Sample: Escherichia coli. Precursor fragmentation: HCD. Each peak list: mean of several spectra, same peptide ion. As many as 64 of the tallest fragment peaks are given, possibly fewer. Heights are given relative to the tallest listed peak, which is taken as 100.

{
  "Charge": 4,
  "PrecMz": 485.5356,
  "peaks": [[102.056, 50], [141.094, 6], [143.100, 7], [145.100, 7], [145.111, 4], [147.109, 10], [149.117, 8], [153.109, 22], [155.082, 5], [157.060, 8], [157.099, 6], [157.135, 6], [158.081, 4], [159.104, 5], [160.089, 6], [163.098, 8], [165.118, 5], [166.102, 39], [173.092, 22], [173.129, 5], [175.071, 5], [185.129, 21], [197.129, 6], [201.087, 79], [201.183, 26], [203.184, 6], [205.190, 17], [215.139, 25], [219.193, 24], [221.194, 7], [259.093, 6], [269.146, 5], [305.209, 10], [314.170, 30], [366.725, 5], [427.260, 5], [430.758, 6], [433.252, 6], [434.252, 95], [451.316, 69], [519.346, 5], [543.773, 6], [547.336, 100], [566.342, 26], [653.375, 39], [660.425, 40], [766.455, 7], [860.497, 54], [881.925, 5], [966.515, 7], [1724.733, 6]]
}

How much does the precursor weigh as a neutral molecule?
1938.113 Da, found by subtracting 1.00728 from the m/z and multiplying the difference by 4.

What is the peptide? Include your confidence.
#1 (+304.21)-ELLAEIAELSDK(+304.21) (99%)

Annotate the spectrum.
imm(E) at 102.056, int LA-CO at 157.135, int AE-CO at 173.092, int LA at 185.129, int AE at 201.087, intact tag at 305.209, int LAE at 314.170, b1 at 434.252, y1 at 451.316, a2 at 519.346, b2 at 547.336, y2 at 566.342, y3 at 653.375, b3 at 660.425, y4 at 766.455, b5 at 860.497

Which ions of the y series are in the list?
y1, y2, y3 and y4.